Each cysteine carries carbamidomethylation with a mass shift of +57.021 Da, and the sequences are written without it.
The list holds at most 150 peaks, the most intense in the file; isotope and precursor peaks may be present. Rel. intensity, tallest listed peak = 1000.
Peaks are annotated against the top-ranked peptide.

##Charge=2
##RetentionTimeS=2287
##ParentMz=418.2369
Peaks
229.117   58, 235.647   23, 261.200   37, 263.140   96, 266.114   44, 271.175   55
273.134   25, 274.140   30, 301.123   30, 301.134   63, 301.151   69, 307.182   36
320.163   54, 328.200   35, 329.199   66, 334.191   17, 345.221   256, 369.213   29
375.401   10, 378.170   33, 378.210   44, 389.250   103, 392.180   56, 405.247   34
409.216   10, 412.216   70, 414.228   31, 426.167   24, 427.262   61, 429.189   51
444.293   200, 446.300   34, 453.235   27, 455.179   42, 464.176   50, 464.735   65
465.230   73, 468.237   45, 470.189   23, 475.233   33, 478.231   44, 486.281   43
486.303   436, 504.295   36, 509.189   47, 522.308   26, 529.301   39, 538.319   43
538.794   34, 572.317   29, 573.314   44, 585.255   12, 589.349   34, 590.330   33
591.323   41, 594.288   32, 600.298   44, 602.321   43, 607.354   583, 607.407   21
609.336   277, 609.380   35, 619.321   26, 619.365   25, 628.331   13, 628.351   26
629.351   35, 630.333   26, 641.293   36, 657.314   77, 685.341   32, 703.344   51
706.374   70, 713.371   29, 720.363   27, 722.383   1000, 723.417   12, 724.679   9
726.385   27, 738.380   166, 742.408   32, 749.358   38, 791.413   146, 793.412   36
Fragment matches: 345.221 y3 +GIR, 444.293 y4 +V, 607.354 y5 +Y, 722.383 y6 +D, 229.117 b2 +ID, 392.180 b3 +Y, 271.175 y2-17, 328.200 y3-17, 427.262 y4-17, 590.330 y5-17
Best match: IDYVGIR
P(correct): 95%
Mods: none
Chemical formula: C38H62N10O11
Calculated mass: 834.4600 Da
Share of listed intensity explained: 39%
Backbone bonds with an ion: 4 of 6
Protein match: Hypoxanthine phosphoribosyltransferase (SAMN05444388_103412, A0A1M5LD01)
Protein's organism: Flavobacterium johnsoniae
Order not fixed by the main ion series: G5-R7
Likely co-fragmented peptide: GKDLENLPITR (3+, m/z 419.24): 301.151 b3, 389.250 y3, 486.303 y4, 657.314 b6

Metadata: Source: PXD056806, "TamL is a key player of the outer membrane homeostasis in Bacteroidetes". Material from Flavobacterium johnsoniae was analysed. The sample: medium: CYE medium. The peptides result from digestion with trypsin. MS used: timsTOF Pro.